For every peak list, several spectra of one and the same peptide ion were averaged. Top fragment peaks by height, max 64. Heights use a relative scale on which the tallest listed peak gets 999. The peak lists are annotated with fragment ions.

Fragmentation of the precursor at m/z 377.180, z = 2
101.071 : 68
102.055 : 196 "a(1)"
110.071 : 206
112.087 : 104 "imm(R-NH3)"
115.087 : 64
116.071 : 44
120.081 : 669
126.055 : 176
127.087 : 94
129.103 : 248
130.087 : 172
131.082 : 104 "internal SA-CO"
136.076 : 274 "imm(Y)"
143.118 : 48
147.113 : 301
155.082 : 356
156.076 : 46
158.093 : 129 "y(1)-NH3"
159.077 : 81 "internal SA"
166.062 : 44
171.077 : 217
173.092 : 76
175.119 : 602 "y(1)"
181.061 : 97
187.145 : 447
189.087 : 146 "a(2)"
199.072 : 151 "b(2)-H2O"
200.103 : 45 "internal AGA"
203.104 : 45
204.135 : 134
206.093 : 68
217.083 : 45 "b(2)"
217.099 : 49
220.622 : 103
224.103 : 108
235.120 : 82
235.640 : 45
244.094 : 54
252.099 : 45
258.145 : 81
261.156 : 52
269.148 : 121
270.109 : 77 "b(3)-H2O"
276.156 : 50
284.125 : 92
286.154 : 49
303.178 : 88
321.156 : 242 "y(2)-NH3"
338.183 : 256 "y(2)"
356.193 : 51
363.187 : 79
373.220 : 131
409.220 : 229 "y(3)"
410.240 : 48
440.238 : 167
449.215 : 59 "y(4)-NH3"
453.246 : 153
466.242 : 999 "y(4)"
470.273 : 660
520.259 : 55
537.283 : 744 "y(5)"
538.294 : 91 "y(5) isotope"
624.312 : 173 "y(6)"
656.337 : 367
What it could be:
1. ESAGAYR | 0.99
Mods: none
Bonds covered: 6 of 6
Source protein: PTS system fructose-specific EIIB'BC component (fruA, P20966)
Location: 222-228
Species: Escherichia coli
Stretches of unproven order: none

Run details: The sample was obtained from Escherichia coli. Frag. method: HCD.